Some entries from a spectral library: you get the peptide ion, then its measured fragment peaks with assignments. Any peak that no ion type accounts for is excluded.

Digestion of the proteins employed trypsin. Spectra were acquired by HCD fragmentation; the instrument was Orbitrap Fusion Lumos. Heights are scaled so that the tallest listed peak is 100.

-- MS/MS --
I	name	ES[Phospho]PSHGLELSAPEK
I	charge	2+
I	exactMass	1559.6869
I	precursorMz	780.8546
m/z	intensità	assegnazione
129.103	16	y1-H2O
130.087	16	y1-NH3
147.113	27	y1
199.108	15	int(PE-CO)
227.103	28	int(PE)
258.146	11	y2-H2O
276.157	14	y2
355.198	12	y3-H2O
373.209	100	y3
444.246	17	y4
520.216	8	b5-H3PO4
531.278	13	y5
540.789	25	y10²⁺
559.227	8	b10²⁺
632.832	12	y12²⁺
644.365	8	y6
731.863	18	parent-H3PO4²⁺
932.450	7	b9-H3PO4
943.511	40	y9
1080.568	12	y10
1090.521	12	b11-H3PO4
1167.602	9	y11
Match probability: 99%

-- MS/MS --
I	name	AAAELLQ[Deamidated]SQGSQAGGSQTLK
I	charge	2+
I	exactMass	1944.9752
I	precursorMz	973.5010
m/z	intensità	assegnazione
143.082	44	b2
147.113	23	y1
201.087	57	int(AE)
214.119	52	b3
243.135	30	int(EL)
272.124	45	int(AAE)
314.172	60	int(AEL)
315.168	20	a4
343.162	76	b4
356.220	20	int(ELL)
361.246	29	y3
385.209	51	int(AAEL)
428.251	37	a5
456.247	58	b5
569.331	24	b6
576.339	23	y5
633.357	26	y6
690.380	94	y7
761.417	73	y8
872.451	25	y9-NH3
976.504	42	y10
1033.530	100	y11
1144.568	38	y12-NH3
1161.587	24	y12
1231.597	20	y13-NH3
1248.622	78	y13
1359.655	23	y14-H2O
1377.664	70	y14
1490.746	46	y15
Match probability: 99%

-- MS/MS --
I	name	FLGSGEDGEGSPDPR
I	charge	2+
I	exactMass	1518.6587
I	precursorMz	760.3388
m/z	intensità	assegnazione
120.081	21	imm(F)
175.120	9	y1
187.071	3	int(GE)
233.165	20	a2
240.135	2	int(LGS-H2O)
255.146	5	y2-NH3
258.146	4	int(LGS)
261.160	4	b2
272.172	100	y2
302.099	2	int(GED)
628.303	6	y6
814.371	7	y8
929.393	7	y9
1115.461	4	y11
1202.492	3	y12
1259.513	9	y13
Match probability: 99%

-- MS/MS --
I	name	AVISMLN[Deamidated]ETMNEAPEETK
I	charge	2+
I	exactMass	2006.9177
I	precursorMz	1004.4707
m/z	intensità	assegnazione
129.103	5	y1-H2O
143.118	21	a2
147.113	5	y1
171.113	22	b2
173.129	5	int(IS-CO)
191.085	6	int(SM-CO)
201.124	12	int(IS)
219.080	7	int(SM)
227.103	10	int(PE)
248.161	12	y2
284.197	10	b3
314.154	9	int(ISM-H2O)
332.164	7	int(ISM)
353.219	18	b4-H2O
356.146	17	int(PEE)
359.193	11	y3-H2O
371.230	11	b4
377.204	9	y3
447.192	4	int(SMLN[Deamidated])
457.194	11	int(PEET)
484.260	8	b5-H2O
502.270	6	b5
506.246	4	y4
585.289	10	y5-H2O
603.299	100	y5
674.337	30	y6
803.380	8	y7
917.422	13	y8
1048.462	10	y9
1149.510	11	y10
1278.554	7	y11
1393.579	15	y12
1506.664	9	y13
Match probability: 99%